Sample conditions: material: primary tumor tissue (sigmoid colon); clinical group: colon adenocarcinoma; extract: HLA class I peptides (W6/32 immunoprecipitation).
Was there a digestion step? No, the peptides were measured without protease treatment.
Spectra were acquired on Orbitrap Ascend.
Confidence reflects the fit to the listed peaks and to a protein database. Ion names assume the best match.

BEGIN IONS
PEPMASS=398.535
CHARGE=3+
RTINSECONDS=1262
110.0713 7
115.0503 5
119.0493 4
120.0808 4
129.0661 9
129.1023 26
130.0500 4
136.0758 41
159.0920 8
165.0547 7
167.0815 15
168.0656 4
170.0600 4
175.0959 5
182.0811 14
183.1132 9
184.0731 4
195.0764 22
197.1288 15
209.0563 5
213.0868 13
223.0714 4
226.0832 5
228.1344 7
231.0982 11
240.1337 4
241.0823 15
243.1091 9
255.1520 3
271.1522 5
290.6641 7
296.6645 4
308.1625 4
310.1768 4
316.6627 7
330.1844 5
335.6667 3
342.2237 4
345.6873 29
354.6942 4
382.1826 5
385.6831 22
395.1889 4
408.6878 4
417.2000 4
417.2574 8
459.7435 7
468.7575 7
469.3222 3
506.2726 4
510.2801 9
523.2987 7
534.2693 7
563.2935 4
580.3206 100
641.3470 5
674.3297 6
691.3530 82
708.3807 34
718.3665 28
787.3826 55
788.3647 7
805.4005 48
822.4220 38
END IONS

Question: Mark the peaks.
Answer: 115.0503 [internal-GG]; 136.0758 [imm(Y)]; 182.0811 [y(1)]; 228.1344 [internal-IN]; 231.0982 [a(2)]; 241.0823 [b(2)-H2O]; 243.1091 [internal-NQ]; 271.1522 [internal-GGR]; 290.6641 [y(5)++]; 310.1768 [y(2)]; 342.2237 [internal-GRK]; 354.6942 [y(6)++]; 459.7435 [y(8)-NH3++]; 506.2726 [y(4)-NH3]; 523.2987 [y(4)]; 563.2935 [y(5)-NH3]; 580.3206 [y(5)]; 691.3530 [y(6)-NH3]; 708.3807 [y(6)]; 805.4005 [y(7)-NH3]; 822.4220 [y(7)]

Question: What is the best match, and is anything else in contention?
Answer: EEINQGGRKY, probability 0.99

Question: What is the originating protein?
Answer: LINE-1 type transposase domain-containing protein 1 (L1TD1, Q5T7N2), residues 321 to 330.

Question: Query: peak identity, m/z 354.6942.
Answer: The ion at m/z 354.6942 is y(6)++, corresponding to the last 6 residues (QGGRKY), charge 2+.

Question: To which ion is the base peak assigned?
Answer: The peak at m/z 580.3206 belongs to y(5), i.e. the last 5 residues (GGRKY), charge 1+.